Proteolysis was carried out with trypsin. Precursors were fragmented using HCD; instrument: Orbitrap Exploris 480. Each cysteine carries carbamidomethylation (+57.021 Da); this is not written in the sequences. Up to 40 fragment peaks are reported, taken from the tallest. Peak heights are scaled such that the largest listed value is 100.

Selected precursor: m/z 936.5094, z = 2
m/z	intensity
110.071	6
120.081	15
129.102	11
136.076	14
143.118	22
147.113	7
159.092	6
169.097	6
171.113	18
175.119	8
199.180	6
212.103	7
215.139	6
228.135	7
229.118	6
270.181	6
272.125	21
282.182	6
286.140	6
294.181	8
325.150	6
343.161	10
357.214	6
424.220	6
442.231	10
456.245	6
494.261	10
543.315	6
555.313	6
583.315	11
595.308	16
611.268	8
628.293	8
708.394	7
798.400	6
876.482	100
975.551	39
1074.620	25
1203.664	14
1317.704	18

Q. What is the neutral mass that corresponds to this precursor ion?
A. Applying (m/z − 1.00728) × 2 yields 1871.004 Da.

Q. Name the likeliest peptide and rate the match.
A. GIVGDLNEVVPALTAEFK (confident, 99%)

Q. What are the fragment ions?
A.
120.081 immonium F
129.102 y(1)-H2O
143.118 a(2)
147.113 y(1)
169.097 internal-PA
171.113 b(2)
215.139 internal-LT
228.135 internal-LN
229.118 internal-DL
270.181 b(3)
272.125 internal-VGD
282.182 internal-PAL
286.140 internal-GDL
294.181 y(2)
343.161 internal-DLN
357.214 internal-ALTA
424.220 b(5)-H2O
442.231 b(5)
456.245 internal-LNEV
494.261 y(4)
555.313 b(6)
595.308 y(5)
708.394 y(6)
798.400 b(8)
876.482 y(8)
975.551 y(9)
1074.620 y(10)
1203.664 y(11)
1317.704 y(12)

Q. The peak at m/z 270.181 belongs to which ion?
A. What appears at m/z 270.181 is b(3), namely the first 3 residues (GIV), charge 1+.